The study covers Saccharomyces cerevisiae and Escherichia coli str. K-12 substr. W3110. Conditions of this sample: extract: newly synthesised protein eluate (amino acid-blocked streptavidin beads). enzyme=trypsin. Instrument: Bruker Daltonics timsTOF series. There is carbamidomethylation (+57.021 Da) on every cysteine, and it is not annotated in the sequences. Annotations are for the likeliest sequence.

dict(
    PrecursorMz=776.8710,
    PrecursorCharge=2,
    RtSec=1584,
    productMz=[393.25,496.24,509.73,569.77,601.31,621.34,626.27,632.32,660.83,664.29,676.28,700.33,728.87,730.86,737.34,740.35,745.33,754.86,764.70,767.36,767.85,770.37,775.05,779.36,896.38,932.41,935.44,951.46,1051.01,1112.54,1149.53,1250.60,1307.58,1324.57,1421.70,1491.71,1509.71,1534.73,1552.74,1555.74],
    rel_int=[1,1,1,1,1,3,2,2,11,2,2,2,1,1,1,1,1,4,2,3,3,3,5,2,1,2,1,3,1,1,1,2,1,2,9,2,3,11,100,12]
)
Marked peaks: p = 1552.74, y12^2 = 660.83, y13 = 1421.70, y8 = 951.46, y5 = 621.34, b9 = 932.41, y11^2 = 632.32, b12 = 1307.58, y3 = 393.25
Putative peptide: MTGPSKDNTPMFVK
Assignment confidence: 99%
Molecular formula: C67H109N17O21S2
Monoisotopic mass: 1551.7425 Da
Share of listed intensity explained: 63%
Cleavages seen: 7 of 13
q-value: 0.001
Protein match: Glyceraldehyde-3-phosphate dehydrogenase A (gapA, P0A9B4)
Species: Escherichia coli
Precursor neutral mass: 1551.727 Da
Specificity: one end was not made by the enzyme
Residues the ladder does not order: P4-K6, D7-T9, P10-M11, V13-K14